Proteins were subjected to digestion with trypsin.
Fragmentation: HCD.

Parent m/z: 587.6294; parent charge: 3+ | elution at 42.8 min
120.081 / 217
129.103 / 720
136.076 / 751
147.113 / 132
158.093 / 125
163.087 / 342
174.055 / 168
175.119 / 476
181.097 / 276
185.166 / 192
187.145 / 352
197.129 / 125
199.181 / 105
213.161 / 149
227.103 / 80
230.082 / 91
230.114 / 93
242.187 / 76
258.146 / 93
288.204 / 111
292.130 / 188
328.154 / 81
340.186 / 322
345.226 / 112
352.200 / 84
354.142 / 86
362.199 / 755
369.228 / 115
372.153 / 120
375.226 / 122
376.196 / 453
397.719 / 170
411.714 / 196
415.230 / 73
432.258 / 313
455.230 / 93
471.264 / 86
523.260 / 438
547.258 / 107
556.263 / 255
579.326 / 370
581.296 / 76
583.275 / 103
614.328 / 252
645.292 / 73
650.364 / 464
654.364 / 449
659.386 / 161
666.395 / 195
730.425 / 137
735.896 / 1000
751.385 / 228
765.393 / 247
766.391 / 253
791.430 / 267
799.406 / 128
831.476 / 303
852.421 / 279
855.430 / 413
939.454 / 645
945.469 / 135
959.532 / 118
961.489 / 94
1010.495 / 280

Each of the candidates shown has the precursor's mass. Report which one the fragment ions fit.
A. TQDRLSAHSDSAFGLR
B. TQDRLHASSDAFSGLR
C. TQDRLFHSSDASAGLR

B, that is, TQDRLHASSDAFSGLR.

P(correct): 0.99
Labelled peaks: 939.454 y9+ | 175.119 y1+ | 650.364 y6+ | 376.196 b6++ | 579.326 y5+ | 432.258 y4+ | 1010.495 y10+ | 852.421 y8+ | 556.263 b10++ | 766.391 y14++ | 614.328 b5+ | 765.393 y7+ | 751.385 b6+ | 120.081 imm(F) | 411.714 b7++ | 292.130 internal-FSG | 158.093 y1-NH3+ | 345.226 y3+ | 288.204 y2+ | 547.258 b10-H2O++ | 230.114 b2+ | 258.146 internal-SGL | 455.230 b8++ | 415.230 y4-NH3+